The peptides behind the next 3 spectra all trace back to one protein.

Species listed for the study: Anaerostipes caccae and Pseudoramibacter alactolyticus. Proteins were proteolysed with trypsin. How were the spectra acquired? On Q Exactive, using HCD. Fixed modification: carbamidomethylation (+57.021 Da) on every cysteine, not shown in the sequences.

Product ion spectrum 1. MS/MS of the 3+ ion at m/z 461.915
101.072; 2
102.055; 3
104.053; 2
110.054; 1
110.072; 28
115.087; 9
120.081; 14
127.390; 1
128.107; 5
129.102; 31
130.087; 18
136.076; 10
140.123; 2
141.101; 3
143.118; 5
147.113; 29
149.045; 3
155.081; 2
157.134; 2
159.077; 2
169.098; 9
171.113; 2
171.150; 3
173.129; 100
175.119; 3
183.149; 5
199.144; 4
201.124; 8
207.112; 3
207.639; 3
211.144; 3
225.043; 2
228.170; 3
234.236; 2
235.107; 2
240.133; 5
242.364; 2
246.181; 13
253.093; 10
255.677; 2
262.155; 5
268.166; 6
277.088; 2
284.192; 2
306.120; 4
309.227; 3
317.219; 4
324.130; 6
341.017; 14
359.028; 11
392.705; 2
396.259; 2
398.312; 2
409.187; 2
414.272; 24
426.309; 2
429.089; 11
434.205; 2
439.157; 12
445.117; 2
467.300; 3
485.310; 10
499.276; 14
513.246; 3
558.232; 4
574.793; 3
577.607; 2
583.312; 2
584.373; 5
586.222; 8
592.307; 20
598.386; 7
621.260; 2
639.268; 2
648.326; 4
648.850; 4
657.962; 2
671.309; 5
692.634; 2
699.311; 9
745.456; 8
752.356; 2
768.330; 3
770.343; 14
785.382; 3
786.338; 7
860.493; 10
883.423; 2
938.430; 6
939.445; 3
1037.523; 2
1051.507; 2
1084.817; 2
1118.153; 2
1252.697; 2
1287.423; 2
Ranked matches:
1) SLGEHDFIAPAVK - 99%
Labelled peaks: 102.055 [imm. E], 110.072 [imm. H], 120.081 [imm. F], 129.102 [y1-18], 130.087 [y1-17], 141.101 [int. AP-28], 143.118 [int. LG-28], 147.113 [y1], 169.098 [int. AP], 171.113 [int. LG], 173.129 [a2], 201.124 [b2], 207.639 [y4^2+], 228.170 [y2-18], 240.133 [b3-18], 246.181 [y2], 253.093 [int. HD], 268.166 [int. PAV], 306.120 [int. GEH-18], 317.219 [y3], 324.130 [int. GEH], 396.259 [y4-18], 414.272 [y4], 439.157 [int. GEHD], 485.310 [y5], 499.276 [y9^2+], 513.246 [int. HDFI], 583.312 [y11-18^2+], 592.307 [y11^2+], 598.386 [y6], 621.260 [b6-18], 639.268 [b6], 648.850 [y12^2+], 745.456 [y7], 768.330 [b7-18], 786.338 [b7], 860.493 [y8]

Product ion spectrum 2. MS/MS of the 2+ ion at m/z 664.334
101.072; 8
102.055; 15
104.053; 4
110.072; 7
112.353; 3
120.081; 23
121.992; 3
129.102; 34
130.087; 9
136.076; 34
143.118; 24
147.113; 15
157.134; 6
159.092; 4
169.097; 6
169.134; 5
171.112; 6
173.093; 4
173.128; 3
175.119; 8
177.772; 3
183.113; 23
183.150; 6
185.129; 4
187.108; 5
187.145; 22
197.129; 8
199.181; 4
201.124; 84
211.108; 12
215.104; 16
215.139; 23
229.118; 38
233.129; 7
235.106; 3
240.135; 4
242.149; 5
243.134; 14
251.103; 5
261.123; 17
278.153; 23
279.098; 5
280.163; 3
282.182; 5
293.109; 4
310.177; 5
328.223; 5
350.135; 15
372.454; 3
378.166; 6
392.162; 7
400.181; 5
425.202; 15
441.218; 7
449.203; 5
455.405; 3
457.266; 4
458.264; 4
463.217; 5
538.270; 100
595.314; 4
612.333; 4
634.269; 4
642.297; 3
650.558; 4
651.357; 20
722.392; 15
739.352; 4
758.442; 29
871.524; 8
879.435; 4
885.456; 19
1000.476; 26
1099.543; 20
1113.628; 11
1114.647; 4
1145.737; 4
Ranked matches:
1) EVVDYALPYMK - 99%
Labelled peaks: 102.055 [a1], 104.053 [imm. M], 129.102 [y1-18], 130.087 [y1-17], 136.076 [imm. Y], 147.113 [y1], 157.134 [int. AL-28], 185.129 [int. AL], 187.108 [int. VD-28], 201.124 [a2], 211.108 [b2-18], 215.104 [int. VD], 229.118 [b2], 235.106 [int. YA], 251.103 [int. DY-28], 261.123 [y2-17], 278.153 [y2], 279.098 [int. DY], 282.182 [int. ALP], 310.177 [b3-18], 350.135 [int. DYA], 378.166 [int. VDY], 392.162 [int. PYM], 425.202 [b4-18], 441.218 [y3], 449.203 [int. VDYA], 463.217 [int. DYAL], 538.270 [y4], 651.357 [y5], 722.392 [y6], 885.456 [y7], 1000.476 [y8], 1099.543 [y9]

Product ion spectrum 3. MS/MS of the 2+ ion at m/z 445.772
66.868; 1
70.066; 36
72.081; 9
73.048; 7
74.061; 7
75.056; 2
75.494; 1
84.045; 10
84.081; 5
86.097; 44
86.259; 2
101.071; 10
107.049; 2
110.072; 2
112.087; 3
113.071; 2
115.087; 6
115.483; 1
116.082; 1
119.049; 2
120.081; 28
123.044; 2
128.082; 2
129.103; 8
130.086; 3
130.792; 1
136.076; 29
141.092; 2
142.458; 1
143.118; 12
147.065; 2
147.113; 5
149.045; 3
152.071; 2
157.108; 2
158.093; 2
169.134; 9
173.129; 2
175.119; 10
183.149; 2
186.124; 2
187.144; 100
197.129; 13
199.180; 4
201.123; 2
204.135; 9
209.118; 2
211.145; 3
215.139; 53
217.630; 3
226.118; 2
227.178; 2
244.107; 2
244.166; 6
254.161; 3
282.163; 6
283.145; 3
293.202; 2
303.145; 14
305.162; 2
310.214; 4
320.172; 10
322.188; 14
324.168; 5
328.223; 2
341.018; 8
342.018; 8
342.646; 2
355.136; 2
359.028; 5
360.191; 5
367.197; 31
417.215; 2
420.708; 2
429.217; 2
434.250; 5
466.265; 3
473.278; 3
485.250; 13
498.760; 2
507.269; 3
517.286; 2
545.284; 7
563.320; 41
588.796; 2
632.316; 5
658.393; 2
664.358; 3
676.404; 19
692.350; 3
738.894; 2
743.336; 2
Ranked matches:
1) TLLPVYGK - 99%
Labelled peaks: 70.066 [imm. P], 72.081 [imm. V], 74.061 [a1], 84.081 [imm. K-17], 86.097 [imm. L/I], 129.103 [y1-18], 130.086 [y1-17], 136.076 [imm. Y], 147.113 [y1], 183.149 [int. LP-28], 186.124 [y2-18], 187.144 [a2], 197.129 [b2-18], 204.135 [y2], 211.145 [int. LP], 215.139 [b2], 282.163 [y5^2+], 310.214 [b3-18], 328.223 [b3], 360.191 [int. PVY], 367.197 [y3], 417.215 [int. PVYG], 466.265 [y4], 473.278 [int. LPVY], 563.320 [y5], 676.404 [y6]

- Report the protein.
  ABC transporter, substrate-binding protein, family 3 (ANACAC_02902, B0MHE0, Anaerostipes caccae).

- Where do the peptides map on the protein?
  EVVDYALPYMK (123-133), SLGEHDFIAPAVK (222-234), TLLPVYGK (264-271).

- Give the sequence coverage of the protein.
  32 of its 289 residues (11%).